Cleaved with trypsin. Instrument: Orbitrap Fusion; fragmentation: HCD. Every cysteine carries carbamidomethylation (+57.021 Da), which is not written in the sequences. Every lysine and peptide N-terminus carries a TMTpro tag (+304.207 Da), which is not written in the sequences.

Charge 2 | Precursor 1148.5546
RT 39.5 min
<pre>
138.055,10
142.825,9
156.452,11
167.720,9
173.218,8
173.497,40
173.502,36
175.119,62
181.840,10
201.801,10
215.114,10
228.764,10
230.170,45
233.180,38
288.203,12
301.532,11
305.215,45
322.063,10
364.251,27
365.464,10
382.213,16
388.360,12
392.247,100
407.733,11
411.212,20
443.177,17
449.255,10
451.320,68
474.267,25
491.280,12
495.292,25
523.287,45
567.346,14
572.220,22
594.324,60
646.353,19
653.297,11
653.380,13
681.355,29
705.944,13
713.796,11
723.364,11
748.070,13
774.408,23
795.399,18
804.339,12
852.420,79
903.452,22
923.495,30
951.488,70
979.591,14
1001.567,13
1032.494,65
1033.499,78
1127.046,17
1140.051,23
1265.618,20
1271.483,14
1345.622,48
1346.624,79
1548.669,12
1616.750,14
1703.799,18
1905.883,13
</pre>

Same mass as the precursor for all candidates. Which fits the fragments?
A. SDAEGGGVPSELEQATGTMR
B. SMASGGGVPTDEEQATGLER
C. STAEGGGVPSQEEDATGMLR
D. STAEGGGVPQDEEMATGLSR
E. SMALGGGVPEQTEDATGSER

SMASGGGVPTDEEQATGLER (B). b and y ions that find a matching peak: 2 for A, 14 for B, 3 for C, 2 for D and 5 for E.

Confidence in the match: very high
Peak identities: 175.119: y1; 305.215: intact tag; 364.251: a1; 392.247: b1; 443.177: internal PTDE; 474.267: y4; 495.292: a2; 523.287: b2; 572.220: internal PTDEE; 594.324: b3; 646.353: y6; 681.355: b4; 774.408: y7; 795.399: b6; 852.420: b7; 903.452: y8; 923.495: a8; 951.488: b8; 1032.494: y9; 1033.499: y9 isotope; 1140.051: parent-NH3++; 1345.622: y12; 1346.624: y12 isotope; 1703.799: b15-H2O